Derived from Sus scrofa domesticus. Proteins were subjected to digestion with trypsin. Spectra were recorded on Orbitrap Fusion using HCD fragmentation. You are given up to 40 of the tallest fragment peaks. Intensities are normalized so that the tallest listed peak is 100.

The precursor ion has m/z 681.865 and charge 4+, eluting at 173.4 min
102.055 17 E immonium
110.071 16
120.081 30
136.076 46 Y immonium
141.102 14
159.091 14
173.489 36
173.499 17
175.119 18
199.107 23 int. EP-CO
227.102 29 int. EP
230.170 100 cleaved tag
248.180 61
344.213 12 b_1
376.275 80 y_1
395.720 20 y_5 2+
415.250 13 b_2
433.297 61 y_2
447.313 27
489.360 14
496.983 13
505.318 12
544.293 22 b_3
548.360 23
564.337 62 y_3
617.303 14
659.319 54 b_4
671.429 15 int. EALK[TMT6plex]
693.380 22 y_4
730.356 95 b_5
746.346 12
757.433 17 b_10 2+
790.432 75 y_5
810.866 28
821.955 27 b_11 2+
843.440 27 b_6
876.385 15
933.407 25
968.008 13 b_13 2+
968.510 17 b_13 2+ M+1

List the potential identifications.
[TMT6plex]-NAEN[Deamidated]AIEALK[TMT6plex]EYEPEMGK[TMT6plex]
How sure: near certain
Next best: n/a